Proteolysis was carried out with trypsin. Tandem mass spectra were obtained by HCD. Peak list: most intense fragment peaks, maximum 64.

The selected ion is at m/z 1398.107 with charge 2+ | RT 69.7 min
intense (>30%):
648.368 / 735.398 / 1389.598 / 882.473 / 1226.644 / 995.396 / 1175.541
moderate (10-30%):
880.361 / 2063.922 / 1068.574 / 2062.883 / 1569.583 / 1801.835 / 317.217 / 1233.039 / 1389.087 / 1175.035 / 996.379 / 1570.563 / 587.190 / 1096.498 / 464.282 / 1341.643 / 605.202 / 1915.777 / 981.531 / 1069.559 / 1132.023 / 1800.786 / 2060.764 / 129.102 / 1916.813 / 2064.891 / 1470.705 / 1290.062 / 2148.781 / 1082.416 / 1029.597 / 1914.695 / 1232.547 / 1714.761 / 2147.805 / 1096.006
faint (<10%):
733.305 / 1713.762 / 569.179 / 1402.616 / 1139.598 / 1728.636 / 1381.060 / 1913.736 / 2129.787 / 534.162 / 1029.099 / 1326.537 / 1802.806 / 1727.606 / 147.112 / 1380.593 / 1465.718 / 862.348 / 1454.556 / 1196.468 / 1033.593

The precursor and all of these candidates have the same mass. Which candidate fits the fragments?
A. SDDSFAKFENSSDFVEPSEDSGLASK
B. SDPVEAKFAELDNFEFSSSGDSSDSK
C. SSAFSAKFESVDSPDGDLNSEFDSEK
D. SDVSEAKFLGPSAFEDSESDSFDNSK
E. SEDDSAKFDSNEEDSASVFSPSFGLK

The answer is SEDDSAKFDSNEEDSASVFSPSFGLK, option E.

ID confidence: almost certain
Annotation: [(147.112, "y1"), (317.217, "y3"), (464.282, "y4"), (648.368, "y6"), (735.398, "y7"), (882.473, "y8"), (981.531, "y9"), (1068.574, "y10"), (1139.598, "y11"), (1226.644, "y12"), (1341.643, "y13"), (1470.705, "y14"), (1713.762, "y16"), (1800.786, "y17"), (2062.883, "y19"), (1096.006, "y20++"), (1175.035, "y22++"), (1232.547, "y23++"), (1290.062, "y24++"), (534.162, "b5"), (605.202, "b6"), (733.305, "b7"), (880.361, "b8"), (995.396, "b9"), (1082.416, "b10"), (1196.468, "b11"), (1454.556, "b13"), (1569.583, "b14"), (1727.606, "b16"), (1913.736, "b18"), (2147.805, "b20"), (129.102, "y1-H2O"), (587.190, "b6-H2O"), (862.348, "b8-H2O"), (2129.787, "b20-H2O"), (1389.087, "prec-H2O++"), (1389.598, "prec-NH3++"), (1175.541, "y22++ isotope"), (1233.039, "y23++ isotope"), (1714.761, "y16 isotope")]